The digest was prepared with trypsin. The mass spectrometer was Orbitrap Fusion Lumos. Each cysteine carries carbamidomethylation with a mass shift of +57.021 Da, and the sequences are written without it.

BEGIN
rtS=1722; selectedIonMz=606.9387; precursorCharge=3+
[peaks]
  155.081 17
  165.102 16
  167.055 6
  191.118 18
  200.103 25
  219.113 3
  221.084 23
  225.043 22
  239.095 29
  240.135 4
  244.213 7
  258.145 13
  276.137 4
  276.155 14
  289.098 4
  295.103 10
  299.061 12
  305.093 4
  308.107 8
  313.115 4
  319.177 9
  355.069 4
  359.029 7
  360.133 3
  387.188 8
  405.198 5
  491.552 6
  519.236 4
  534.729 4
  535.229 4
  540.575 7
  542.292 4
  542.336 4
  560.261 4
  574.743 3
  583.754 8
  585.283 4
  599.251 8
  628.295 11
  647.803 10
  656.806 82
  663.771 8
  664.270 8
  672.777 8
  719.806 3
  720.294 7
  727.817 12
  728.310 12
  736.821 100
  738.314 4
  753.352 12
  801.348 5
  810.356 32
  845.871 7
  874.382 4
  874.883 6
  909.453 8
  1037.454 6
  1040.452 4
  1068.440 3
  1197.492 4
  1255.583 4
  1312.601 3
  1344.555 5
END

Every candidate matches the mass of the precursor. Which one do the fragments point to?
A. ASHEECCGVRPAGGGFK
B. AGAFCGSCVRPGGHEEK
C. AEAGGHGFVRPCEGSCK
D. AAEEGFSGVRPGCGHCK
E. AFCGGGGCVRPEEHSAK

It's B: AGAFCGSCVRPGGHEEK.

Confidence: 0.99
Fragment ions: y2 (276.155), y3 (405.198), y7 (753.352), y8 (909.453), y11 (1255.583), y11^2 (628.295), y12 (1312.601), y12^2 (656.806), y13^2 (736.821), y14^2 (810.356), y14^3 (540.575), y15^2 (845.871), y16^2 (874.382), b3 (200.103), y2-H2O (258.145), y3-H2O (387.188), y12-H2O^2 (647.803), y13-H2O^2 (727.817), y13-NH3^2 (728.310), y14-H2O^2 (801.348), internal-PG (155.081), internal-AF-CO (191.118), internal-AF (219.113), internal-CGS (305.093), internal-FC (308.107), y16^2 iso1 (874.883)